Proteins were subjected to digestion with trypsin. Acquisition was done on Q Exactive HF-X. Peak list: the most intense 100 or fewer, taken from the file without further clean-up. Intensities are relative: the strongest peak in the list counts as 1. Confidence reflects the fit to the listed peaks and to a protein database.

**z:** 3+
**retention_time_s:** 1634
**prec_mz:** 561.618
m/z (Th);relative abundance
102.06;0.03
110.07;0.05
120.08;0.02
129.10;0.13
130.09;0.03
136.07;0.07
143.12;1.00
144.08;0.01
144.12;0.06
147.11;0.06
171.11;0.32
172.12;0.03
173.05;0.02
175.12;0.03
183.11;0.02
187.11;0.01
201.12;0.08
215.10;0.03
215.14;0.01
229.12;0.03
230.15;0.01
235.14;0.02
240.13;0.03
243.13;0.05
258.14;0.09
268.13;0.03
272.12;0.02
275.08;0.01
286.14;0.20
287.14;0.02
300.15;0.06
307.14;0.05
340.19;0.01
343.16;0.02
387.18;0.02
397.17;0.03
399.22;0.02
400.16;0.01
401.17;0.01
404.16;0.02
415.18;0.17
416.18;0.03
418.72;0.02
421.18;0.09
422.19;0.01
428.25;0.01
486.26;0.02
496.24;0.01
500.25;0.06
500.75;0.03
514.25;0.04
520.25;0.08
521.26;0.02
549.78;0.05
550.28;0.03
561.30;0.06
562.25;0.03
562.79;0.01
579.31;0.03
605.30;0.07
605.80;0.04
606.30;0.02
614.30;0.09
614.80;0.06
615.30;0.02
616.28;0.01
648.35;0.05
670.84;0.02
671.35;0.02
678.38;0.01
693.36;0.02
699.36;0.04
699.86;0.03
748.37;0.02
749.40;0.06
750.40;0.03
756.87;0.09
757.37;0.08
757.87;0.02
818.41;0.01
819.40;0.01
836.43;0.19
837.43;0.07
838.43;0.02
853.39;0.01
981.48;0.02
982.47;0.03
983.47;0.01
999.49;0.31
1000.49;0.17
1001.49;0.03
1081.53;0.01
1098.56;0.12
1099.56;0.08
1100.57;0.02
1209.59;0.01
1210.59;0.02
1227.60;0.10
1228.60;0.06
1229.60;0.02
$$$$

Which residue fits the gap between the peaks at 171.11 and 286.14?
The separation is 115.03, consistent with aspartate (D) at residue mass 115.03.

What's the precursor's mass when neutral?
Mass (neutral) 1681.832 Da, computed as (m/z − 1.00728) × 3.

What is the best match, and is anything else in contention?
AVDGIEVYSTKVNC(cam)K [0.99]

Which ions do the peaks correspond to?
immonium E at 102.06, y1-H2O at 129.10, y1-NH3 at 130.09, immonium Y at 136.07, a2 at 143.12, a2 isotope at 144.12, y1 at 147.11, b2 at 171.11, b2 isotope at 172.12, int DG at 173.05, int VD-CO at 187.11, int EV-CO at 201.12, int VD at 215.10, int IE-CO at 215.14, int EV at 229.12, int TK at 230.15, int IE at 243.13, a3 at 258.14, b3-H2O at 268.13, int VDG at 272.12, int NC(cam) at 275.08, b3 at 286.14, b3 isotope at 287.14, int GIE at 300.15, y2 at 307.14, b4 at 343.16, int GIEV at 399.22, y3-NH3 at 404.16, int DGIE at 415.18, int DGIE isotope at 416.18, y7++ at 418.72, y3 at 421.18, y3 isotope at 422.19, y8++ at 500.25, y8++ isotope at 500.75, y4 at 520.25, y4 isotope at 521.26, y9++ at 549.78, y9++ isotope at 550.28, y10-H2O++ at 605.30, y10-H2O++ isotope at 605.80, y10-H2O++ 2nd isotope at 606.30, y10++ at 614.30, y10++ isotope at 614.80, y10++ 2nd isotope at 615.30, y5 at 648.35, y11++ at 670.84, y11++ isotope at 671.35, y12++ at 699.36, y12++ isotope at 699.86, y6 at 749.40, y6 isotope at 750.40, y13++ at 756.87, y13++ isotope at 757.37, y13++ 2nd isotope at 757.87, y7-H2O at 818.41, y7-NH3 at 819.40, y7 at 836.43, y7 isotope at 837.43, y7 2nd isotope at 838.43, y8-H2O at 981.48, y8-NH3 at 982.47, y8-NH3 isotope at 983.47, y8 at 999.49, y8 isotope at 1000.49, y8 2nd isotope at 1001.49, y9-NH3 at 1081.53, y9 at 1098.56, y9 isotope at 1099.56, y9 2nd isotope at 1100.57, y10-H2O at 1209.59, y10-H2O isotope at 1210.59, y10 at 1227.60, y10 isotope at 1228.60, y10 2nd isotope at 1229.60

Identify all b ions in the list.
b2, b3 and b4.